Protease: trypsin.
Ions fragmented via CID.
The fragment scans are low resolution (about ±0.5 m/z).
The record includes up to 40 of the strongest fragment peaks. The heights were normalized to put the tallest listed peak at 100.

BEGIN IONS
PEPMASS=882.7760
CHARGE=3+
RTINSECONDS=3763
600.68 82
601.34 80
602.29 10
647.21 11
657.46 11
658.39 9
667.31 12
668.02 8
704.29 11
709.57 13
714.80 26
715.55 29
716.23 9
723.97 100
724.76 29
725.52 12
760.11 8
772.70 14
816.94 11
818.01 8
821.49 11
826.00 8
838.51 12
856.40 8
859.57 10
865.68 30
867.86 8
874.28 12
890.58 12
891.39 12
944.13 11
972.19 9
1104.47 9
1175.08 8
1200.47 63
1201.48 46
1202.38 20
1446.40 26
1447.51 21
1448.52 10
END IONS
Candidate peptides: {"LREEPNTSDQYLPPFVIVDDNGK": "90%"}
Elemental formula: C117H180N30O40 | Calculated mass: 2645.2973 Da | Explained intensity: 52% | Backbone bonds with an ion: 5 of 22 | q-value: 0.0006 | Precursor neutral mass: 2645.306 Da
Annotated peaks:
| m/z | ion |
|---|---|
| 647.21 | y6 |
| 760.11 | y7 |
| 1200.47 | y11 |
| 600.68 | y11²⁺ |
| 657.46 | y12²⁺ |
| 667.31 | b11²⁺ |
| 1446.40 | b12 |
| 723.97 | b12²⁺ |
| 772.70 | b13²⁺ |
| 944.13 | b16²⁺ |
| 714.80 | b12-H2O²⁺ |
| 1201.48 | y11 13C |
| 1447.51 | b12 13C |